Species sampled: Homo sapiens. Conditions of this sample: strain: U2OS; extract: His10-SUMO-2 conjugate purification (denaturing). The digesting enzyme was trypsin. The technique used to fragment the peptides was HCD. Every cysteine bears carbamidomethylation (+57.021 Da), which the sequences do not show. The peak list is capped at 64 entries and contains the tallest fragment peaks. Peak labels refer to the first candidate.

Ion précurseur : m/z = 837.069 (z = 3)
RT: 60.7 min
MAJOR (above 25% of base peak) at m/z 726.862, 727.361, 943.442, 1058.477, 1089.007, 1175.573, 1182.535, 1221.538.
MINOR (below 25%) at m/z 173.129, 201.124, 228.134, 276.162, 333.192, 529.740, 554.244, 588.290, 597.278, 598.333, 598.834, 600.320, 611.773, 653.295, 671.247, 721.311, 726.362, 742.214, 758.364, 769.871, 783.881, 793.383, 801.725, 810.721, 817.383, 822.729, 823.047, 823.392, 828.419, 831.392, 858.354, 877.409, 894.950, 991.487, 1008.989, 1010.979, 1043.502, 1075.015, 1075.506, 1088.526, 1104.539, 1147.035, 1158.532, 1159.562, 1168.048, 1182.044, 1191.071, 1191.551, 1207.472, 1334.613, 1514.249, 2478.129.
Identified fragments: 173.129: a2; 201.124: b2; 228.134: int NL; 333.192: y2; 529.740: b9^2; 588.290: y9^2; 721.311: y5; 726.362: y11^2; 726.862: y11^2 M+1; 727.361: y11^2 M+2; 783.881: y12^2; 828.419: b7; 831.392: parent-NH3^3; 877.409: y6; 894.950: b15^2; 943.442: b8; 1008.989: b17^2; 1058.477: b9; 1089.007: b18^2; 1104.539: y8; 1158.532: y9-NH3; 1175.573: y9; 1182.044: b19^2; 1221.538: b10; 1334.613: b11
Rank 1: TVERNVEDDYIANLRNNCWK, secure
PTMs: only the fixed ones; Formula: C106H165N33O36S; Calculated mass: 2508.1816 Da; Explained intensity: 62%; Source protein: DnaJ homolog subfamily B member 12 (DNAJB12, Q9NXW2); Protein positions: 312-331; Taxon: Homo sapiens; Residues the ladder does not order: T1-V2, E3-E7, N13-L14